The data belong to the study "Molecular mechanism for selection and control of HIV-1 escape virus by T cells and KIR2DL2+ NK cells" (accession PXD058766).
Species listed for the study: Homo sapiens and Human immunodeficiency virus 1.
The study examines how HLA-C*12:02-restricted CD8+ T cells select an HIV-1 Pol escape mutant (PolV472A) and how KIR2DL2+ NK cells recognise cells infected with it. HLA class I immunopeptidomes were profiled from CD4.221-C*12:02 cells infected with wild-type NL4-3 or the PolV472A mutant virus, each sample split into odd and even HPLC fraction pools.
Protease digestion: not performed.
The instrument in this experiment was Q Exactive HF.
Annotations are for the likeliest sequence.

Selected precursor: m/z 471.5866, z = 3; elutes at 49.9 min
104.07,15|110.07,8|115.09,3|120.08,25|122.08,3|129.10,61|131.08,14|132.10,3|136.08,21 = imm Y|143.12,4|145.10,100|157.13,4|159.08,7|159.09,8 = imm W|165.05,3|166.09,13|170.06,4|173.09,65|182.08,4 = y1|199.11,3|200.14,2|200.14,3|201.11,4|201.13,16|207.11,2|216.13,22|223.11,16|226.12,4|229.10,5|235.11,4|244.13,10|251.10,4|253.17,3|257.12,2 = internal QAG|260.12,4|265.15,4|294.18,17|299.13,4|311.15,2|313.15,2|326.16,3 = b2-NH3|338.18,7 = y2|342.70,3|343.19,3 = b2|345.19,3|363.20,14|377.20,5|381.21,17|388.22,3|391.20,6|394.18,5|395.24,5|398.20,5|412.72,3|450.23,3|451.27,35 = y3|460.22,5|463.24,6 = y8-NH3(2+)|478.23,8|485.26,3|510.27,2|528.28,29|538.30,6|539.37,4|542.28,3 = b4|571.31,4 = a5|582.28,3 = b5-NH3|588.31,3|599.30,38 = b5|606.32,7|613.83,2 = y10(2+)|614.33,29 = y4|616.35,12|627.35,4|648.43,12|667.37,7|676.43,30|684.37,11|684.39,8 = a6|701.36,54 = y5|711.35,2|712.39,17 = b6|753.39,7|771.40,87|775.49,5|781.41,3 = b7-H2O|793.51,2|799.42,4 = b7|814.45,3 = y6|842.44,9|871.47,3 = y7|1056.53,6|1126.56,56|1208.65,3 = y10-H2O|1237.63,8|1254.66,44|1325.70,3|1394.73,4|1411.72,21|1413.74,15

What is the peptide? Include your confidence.
WRQAGLSYIRY (confident)
Another precursor seems to contribute: TASGVFSKF/2 at m/z 472.25, with y1 166.09, b2 173.09, b3 260.12, y2 294.18, y3 381.21, y4 528.28, y5 627.35, y6 684.37, y7 771.40, y8 842.44